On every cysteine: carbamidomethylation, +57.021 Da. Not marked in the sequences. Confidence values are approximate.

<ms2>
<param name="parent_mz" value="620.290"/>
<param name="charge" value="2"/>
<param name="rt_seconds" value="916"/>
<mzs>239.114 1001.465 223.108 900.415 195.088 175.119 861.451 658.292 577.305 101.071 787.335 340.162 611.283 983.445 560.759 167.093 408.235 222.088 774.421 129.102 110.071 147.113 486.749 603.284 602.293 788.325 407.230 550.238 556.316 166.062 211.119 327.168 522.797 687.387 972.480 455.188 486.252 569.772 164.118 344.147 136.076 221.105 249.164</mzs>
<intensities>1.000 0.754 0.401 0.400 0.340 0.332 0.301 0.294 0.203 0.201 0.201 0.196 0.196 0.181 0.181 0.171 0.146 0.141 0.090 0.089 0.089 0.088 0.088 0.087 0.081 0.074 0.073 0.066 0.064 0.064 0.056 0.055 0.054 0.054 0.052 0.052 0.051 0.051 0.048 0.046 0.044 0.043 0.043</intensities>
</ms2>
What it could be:
- THTLEGSSHDR (confidence 99%)
Theoretical neutral mass: 1238.5640 Da | Matched intensity: 55% | Observed mass: 1238.565 Da | Stretches of unproven order: G6-D10
Assigned peaks:
239.114  b2
1001.465  y9
900.415  y8
175.119  y1
658.292  y6
787.335  y7
340.162  b3
611.283  p-H2O²⁺
983.445  y9-H2O
560.759  y10-H2O²⁺
110.071  imm H
211.119  a2
569.772  y10²⁺
221.105  b2-H2O

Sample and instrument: Digestion enzyme: trypsin. These spectra were measured on Q Exactive.